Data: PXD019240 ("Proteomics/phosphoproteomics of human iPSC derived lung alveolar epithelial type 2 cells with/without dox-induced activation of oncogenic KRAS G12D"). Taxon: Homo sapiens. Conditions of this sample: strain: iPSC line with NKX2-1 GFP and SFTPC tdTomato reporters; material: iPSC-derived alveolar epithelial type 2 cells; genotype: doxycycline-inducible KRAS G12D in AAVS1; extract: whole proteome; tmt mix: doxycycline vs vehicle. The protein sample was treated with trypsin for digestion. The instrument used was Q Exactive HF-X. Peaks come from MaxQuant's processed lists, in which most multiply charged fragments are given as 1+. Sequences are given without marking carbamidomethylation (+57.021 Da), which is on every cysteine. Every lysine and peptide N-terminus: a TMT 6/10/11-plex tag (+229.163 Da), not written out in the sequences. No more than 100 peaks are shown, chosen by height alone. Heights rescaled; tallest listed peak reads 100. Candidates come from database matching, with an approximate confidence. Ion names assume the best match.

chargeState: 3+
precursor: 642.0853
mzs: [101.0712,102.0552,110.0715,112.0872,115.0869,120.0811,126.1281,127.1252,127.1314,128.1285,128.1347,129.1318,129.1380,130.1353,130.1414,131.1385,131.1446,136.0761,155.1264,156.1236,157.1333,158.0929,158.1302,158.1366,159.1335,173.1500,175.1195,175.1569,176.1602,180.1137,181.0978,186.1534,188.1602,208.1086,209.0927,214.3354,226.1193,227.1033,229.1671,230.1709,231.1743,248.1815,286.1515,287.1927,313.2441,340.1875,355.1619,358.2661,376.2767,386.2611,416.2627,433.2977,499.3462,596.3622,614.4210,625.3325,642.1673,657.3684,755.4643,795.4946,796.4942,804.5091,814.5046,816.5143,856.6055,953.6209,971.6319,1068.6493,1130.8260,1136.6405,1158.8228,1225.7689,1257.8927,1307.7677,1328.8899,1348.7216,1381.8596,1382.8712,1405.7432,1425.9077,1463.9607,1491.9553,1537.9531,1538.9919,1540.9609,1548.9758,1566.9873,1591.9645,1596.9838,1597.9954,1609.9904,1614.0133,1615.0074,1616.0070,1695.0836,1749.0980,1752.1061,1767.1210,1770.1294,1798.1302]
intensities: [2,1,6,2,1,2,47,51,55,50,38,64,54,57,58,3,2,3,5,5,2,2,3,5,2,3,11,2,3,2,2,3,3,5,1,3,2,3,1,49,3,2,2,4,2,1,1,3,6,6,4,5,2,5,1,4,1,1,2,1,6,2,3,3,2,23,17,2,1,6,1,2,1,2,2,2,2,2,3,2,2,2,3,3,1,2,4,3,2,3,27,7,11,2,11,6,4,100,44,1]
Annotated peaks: y1 376.2767; y2 433.2977; y3 596.3622; y4 953.6209; y5 1068.6493; y6 1425.9077; y7 1538.9919; b1 287.1927; b2 386.2611; b3 499.3462; b4 856.6055; b5 971.6319; b6 1328.8899; b7 1491.9553; b8 1548.9758; a2 358.2661; a7 1463.9607; imm Y 136.0761; cleaved tag 230.1709; reporter ion 126.1281; reporter ion 127.1252; reporter ion 127.1314; reporter ion 128.1285; reporter ion 128.1347; reporter ion 129.1318; reporter ion 129.1380; reporter ion 130.1353; reporter ion 130.1414; reporter ion 131.1385; reporter ion 131.1446; cleaved tag iso1 231.1743
Top candidate: GVIKDKYGK
Confidence: 0.99
Modifications: only the fixed ones; Elemental formula: C78[13C]16H158N16[15N]4O21; Calculated mass: 1923.2329 Da; Precursor error: +0.6 ppm; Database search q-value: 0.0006; Taxon: Homo sapiens; Precursor neutral mass: 1923.234 Da